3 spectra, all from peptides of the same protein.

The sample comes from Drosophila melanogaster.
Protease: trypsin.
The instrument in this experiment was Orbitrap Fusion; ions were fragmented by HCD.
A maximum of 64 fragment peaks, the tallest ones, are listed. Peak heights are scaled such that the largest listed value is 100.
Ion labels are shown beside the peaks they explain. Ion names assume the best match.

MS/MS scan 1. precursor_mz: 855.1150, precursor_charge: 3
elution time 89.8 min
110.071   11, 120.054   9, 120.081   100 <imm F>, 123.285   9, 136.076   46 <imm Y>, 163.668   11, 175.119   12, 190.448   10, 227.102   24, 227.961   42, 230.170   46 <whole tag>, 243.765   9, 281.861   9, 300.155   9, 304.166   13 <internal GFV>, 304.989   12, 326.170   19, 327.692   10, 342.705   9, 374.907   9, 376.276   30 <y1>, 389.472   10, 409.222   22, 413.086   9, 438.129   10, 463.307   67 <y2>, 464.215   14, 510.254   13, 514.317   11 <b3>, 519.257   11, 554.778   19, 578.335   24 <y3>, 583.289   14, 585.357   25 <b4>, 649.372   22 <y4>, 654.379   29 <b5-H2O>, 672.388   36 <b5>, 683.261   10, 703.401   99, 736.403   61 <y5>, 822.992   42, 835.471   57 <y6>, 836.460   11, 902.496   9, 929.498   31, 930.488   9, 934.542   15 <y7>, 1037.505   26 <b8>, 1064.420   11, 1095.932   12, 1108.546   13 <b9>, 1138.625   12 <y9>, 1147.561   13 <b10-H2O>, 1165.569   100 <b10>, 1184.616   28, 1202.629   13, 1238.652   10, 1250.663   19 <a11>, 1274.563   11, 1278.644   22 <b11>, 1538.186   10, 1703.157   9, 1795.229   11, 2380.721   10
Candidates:
#1 [TMT6plex]-AVNASYSDAGLFGFVVSADSK[TMT6plex] (0.90)

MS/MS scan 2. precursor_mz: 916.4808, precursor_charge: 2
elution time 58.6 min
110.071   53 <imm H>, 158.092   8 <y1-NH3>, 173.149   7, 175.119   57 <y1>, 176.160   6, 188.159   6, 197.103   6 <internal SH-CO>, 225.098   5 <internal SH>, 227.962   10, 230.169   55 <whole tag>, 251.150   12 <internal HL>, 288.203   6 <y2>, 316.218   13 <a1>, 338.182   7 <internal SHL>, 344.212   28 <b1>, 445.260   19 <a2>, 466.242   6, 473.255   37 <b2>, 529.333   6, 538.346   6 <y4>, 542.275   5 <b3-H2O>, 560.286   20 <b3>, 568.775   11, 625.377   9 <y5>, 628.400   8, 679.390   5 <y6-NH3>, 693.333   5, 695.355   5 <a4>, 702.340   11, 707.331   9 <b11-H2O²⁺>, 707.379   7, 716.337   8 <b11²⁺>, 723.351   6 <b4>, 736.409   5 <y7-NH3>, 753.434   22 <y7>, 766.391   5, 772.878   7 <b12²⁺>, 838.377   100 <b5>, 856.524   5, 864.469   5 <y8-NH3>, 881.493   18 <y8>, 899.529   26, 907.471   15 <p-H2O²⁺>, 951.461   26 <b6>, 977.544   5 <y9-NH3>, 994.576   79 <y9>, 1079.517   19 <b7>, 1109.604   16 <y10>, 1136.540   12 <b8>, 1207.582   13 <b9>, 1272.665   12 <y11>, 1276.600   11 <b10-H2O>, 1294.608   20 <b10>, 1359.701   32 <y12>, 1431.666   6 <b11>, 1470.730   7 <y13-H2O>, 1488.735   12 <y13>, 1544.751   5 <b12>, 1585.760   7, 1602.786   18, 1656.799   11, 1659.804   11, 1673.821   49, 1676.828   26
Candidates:
#1 [TMT6plex]-NESYDIQGASHLLR (0.99)

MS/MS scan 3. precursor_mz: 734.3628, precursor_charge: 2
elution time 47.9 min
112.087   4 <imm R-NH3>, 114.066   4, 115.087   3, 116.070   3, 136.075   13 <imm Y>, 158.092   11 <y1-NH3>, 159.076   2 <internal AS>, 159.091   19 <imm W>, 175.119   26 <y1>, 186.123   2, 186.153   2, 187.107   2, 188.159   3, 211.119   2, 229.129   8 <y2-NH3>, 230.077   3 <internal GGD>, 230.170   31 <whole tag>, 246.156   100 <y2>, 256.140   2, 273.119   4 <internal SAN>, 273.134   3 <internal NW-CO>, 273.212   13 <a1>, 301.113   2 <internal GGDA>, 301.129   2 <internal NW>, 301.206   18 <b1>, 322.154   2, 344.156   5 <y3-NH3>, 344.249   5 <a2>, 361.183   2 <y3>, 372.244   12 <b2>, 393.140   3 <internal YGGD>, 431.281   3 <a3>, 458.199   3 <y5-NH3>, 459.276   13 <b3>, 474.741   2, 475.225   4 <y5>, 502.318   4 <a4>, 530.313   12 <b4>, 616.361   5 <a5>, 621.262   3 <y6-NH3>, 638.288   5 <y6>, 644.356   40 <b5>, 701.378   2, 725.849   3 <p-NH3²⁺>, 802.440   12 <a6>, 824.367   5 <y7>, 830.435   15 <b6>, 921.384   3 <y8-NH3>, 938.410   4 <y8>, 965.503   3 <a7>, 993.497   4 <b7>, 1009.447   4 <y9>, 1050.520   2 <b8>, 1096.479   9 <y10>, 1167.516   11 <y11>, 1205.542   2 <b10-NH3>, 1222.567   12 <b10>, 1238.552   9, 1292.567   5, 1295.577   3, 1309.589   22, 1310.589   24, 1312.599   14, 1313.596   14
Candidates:
#1 [TMT6plex]-AASANWYGGDAR (0.99)

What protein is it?
AT02348p (UQCR-C2, Q9VV75).

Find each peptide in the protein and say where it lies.
NESYDIQGASHLLR (65-78), AASANWYGGDAR (237-248), AVNASYSDAGLFGFVVSADSK (314-334).

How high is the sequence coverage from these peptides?
11% (47 of 440 residues).